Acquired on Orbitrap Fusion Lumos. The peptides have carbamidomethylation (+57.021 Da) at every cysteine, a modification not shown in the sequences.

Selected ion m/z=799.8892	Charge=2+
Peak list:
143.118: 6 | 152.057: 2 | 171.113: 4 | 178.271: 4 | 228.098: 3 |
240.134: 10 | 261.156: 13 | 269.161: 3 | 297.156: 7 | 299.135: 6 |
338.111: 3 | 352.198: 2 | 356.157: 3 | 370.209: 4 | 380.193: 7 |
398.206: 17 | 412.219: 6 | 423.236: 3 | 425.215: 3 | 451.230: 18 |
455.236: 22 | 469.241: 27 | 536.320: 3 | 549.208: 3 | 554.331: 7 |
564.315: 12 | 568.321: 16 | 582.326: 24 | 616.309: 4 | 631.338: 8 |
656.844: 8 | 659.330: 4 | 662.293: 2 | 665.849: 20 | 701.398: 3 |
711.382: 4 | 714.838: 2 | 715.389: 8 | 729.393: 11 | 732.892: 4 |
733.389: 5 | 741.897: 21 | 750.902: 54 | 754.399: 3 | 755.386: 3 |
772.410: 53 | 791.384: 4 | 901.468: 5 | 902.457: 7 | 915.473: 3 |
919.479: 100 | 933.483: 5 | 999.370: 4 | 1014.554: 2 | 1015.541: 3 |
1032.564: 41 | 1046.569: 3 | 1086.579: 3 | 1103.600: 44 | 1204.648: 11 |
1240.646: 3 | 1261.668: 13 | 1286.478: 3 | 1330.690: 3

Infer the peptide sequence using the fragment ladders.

The neutral mass of the precursor (m/z 799.8892, 2+) is 1597.764 Da.

y ladder, read from the C-terminal end, beginning with water plus a proton (19.018):
y2 261.156: +242.138 = a gap consistent with E + L/I, or K + N
y4 455.236: +194.080 = a gap consistent with G + H
y5 568.321: +113.085 = L/I
y6 715.389: +147.068 = F
y7 772.410: +57.021 = G
y8 919.479: +147.069 = F
y9 1032.564: +113.085 = L/I
y10 1103.600: +71.036 = A
y11 1204.648: +101.048 = T
y12 1261.668: +57.020 = G
From: last y ion; to: whole peptide (MH+); difference: 337.10 = an open gap

Start at 1.007 (a proton) and follow the b series from the N-terminus:
b2 171.113: +170.106 = a gap consistent with A + V, or G + L/I
b3 338.111: +166.998 = S(+79.97)

These steps get as far as {170.106}S[Phospho]GTALFGFL{194.080}{242.138}, leaving the gaps open. L = Leu or Ile.

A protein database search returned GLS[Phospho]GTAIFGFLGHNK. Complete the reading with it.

GL weighs 170.106, for the gap of 170.106.
GH weighs 194.080, for the gap of 194.080.
NK weighs 242.138, for the gap of 242.138.
The peptide's calculated mass is 1597.765 Da.

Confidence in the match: near certain, 99%
What each peak is: a2 143.118 | b2 171.113 | b3-H3PO4 240.134 | y2 261.156 | b4-H3PO4 297.156 | b3 338.111 | y4 455.236 | b6-H3PO4 469.241 | b6-H2O 549.208 | y5 568.321 | b7-H3PO4 582.326 | y12²⁺ 631.338 | b7-H2O 662.293 | y13-H3PO4²⁺ 665.849 | y13²⁺ 714.838 | y6 715.389 | b8-H3PO4 729.393 | p-H3PO4²⁺ 750.902 | y7-NH3 755.386 | y7 772.410 | p-NH3²⁺ 791.384 | y8-NH3 902.457 | y8 919.479 | b10-H3PO4 933.483 | y9-NH3 1015.541 | y9 1032.564 | b11-H3PO4 1046.569 | y10-NH3 1086.579 | y10 1103.600 | y11 1204.648 | b13-H3PO4 1240.646 | y12 1261.668 | y13-H3PO4 1330.690